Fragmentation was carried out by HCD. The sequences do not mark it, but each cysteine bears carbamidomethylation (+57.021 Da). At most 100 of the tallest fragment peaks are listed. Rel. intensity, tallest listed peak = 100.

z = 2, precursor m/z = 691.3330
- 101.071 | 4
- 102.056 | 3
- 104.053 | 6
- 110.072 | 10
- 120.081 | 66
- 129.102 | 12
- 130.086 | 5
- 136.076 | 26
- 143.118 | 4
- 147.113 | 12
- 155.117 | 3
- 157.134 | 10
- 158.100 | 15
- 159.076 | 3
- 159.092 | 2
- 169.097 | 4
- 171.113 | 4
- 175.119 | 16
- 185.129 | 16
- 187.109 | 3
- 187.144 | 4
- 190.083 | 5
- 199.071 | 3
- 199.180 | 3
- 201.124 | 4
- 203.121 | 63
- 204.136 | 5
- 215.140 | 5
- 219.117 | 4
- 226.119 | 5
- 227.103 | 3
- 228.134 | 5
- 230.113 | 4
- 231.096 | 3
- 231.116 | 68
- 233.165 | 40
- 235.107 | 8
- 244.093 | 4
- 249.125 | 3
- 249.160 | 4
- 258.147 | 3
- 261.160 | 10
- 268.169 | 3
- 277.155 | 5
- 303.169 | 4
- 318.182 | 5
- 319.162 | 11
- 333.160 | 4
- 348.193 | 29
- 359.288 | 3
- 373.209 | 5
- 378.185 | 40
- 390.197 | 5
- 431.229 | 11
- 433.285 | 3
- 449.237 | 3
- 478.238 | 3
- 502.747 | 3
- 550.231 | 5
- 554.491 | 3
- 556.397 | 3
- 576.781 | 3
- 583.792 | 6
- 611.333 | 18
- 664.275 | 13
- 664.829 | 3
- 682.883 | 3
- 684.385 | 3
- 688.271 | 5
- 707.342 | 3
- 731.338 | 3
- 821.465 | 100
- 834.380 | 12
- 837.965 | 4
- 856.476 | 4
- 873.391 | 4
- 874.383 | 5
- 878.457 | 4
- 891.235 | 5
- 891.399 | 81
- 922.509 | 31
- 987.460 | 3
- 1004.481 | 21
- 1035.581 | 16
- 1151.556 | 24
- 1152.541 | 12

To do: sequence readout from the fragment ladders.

Neutral precursor mass: 1380.651 Da, from m/z 691.3330 at charge 2+.

We read the y series from the C-terminus, starting from water plus a proton (19.018):
y1 147.113: +128.095 = K
y2 204.136: +57.023 = G
y3 319.162: +115.026 = a mass that would fit D
y4 390.197: +71.035 = A
y5 550.231: +160.034 = C(+57.02)
y6 664.275: +114.044 = N
y8 834.380: +170.105 = a gap, perhaps A + V, or G + L/I
y9 891.399: +57.019 = G
y10 1004.481: +113.082 = L/I
y11 1151.556: +147.075 = F
Interval from the last y ion to the full peptide (MH+): 230.10 = a gap, perhaps E + T, or M + V

We read the b series from the N-terminus, starting from a proton (1.007):
b2 231.116: +230.109 = a gap, perhaps E + T, or M + V
b3 378.185: +147.069 = F

Partial sequence: {230.109}FLG{170.105}NCA{115.026}GK. L is written for L/I.

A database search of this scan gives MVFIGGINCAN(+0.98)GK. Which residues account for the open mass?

MV weighs 230.109, for the gap of 230.109.
GI weighs 170.106, for the gap of 170.105.
N(+0.98) weighs 115.027, for the gap of 115.026.
Whole peptide: calculated 1380.653 Da, measured 1380.651.

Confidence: 0.99
Explained peaks:
mz,ion
891.40,y9
231.12,b2
120.08,immonium F
203.12,a2
233.17,internal-FI-CO
378.19,b3
1151.56,y11
1004.48,y10
664.28,y6
147.11,y1
834.38,y8
129.10,y1-H2O
319.16,y3
261.16,internal-FI
104.05,immonium M
550.23,y5
874.38,y9-NH3
204.14,y2
228.13,internal-IN
390.20,y4
130.09,y1-NH3
318.18,internal-FIG
244.09,internal-AN(+0.98)G
171.11,internal-IG
143.12,internal-IG-CO
187.11,y2-NH3
987.46,y10-NH3
502.75,y10++